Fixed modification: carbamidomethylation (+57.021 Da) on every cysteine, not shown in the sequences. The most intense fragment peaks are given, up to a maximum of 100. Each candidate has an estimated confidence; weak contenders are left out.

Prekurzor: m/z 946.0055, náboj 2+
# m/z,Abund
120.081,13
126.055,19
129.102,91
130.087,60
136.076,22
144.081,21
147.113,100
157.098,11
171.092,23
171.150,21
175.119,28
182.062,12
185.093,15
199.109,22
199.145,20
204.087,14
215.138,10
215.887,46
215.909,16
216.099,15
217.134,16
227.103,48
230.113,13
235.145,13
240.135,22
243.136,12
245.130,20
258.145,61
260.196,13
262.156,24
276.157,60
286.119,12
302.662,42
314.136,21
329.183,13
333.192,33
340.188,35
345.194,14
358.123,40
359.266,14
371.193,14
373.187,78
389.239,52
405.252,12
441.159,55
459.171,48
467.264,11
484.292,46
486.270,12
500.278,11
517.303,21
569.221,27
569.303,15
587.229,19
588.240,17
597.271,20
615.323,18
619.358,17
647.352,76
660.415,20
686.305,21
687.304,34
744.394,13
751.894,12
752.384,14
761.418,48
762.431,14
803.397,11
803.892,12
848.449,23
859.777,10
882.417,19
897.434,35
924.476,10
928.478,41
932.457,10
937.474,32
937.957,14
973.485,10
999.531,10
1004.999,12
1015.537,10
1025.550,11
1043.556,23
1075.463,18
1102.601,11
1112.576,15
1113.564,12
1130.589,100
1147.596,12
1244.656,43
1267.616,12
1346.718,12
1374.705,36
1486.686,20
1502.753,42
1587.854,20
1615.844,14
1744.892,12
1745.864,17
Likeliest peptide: VVERYPPTTSPFQIEK, probability 0.99
Modified residues: none
Share of listed intensity explained: 55%
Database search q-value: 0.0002
Source protein: Glutathione peroxidase (LOC100823240, I1H099)
Residues: 203-218
Taxon: Brachypodium distachyon
Residues whose order the peaks leave open: E3-R4, P7-T9, P11-F12
Explained peaks: {"y1": 147.113, "b10": 1130.589, "y1-18": 129.102, "int. PFQ": 373.187, "b5": 647.352, "y2-18": 258.145, "y1-17": 130.087, "y2": 276.157, "y3": 389.239, "y6": 761.418, "b4": 484.292, "y11": 1244.656, "b13": 1502.753, "b12": 1374.705, "parent-17^2": 937.474, "b9": 1043.556, "y7": 848.449, "Imm-Y": 136.076, "int. PT": 199.109, "y4": 517.303, "a2": 171.150, "a14": 1587.854, "b2": 199.145, "int. PF": 245.130, "a5": 619.358, "int. PF-28": 217.134, "int. SP": 185.093, "b10-18": 1112.576, "b14": 1615.844, "int. QIE": 371.193, "b6": 744.394, "Imm-F": 120.081, "y10": 1147.596, "b10-17": 1113.564, "b13^2": 751.894, "a12": 1346.718, "int. IE": 243.136, "b15": 1744.892, "int. PFQI": 486.270, "y4-17": 500.278, "b9-18": 1025.550, "b4-17": 467.264, "int. SP-28": 157.098, "int. IE-28": 215.138, "b8-18": 924.476, "y8-17": 932.457}

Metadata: The analysed material came from Brachypodium distachyon. Co-IP eluates run briefly on 12.5% SDS-PAGE, excised as single band, reduced, alkylated, in-gel trypsin digested; nanoLC on C18 PepMap 25 cm, 30 min gradient; Q Exactive HF-X top-15 DDA with HCD. Proteolysis was carried out with trypsin. Peptide fragmentation: HCD.